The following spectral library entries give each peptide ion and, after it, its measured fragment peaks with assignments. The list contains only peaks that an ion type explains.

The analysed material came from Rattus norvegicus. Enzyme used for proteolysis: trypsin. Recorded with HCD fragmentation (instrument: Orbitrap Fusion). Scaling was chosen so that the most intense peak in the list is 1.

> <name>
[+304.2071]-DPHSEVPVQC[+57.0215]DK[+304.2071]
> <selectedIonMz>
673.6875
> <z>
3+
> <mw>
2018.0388
m/z Relative ion
169.133 0.10 int(VP-CO)
197.128 0.05 int(VP)
207.124 0.04 int(PH-CO)
235.119 0.26 int(PH)
304.140 0.03 int(PHS-H2O)
305.214 0.08 cleaved tag
322.150 0.05 int(PHS)
325.186 0.04 int(PVQ)
327.680 0.04 b3^2
371.195 0.03 b4^2
418.716 0.04 y4-H2O^2
420.241 1.00 b1
426.712 0.04 b5-H2O^2
435.717 0.05 b5^2
451.193 0.10 int(PHSE)
451.320 0.20 y1
517.294 0.07 b2
550.263 0.04 int(PHSEV)
566.347 0.08 y2
654.353 0.04 b3
726.378 0.11 y3
837.407 0.03 y4-NH3
854.435 0.05 y4
870.427 0.05 b5
1050.558 0.06 y6
Confidence: 99%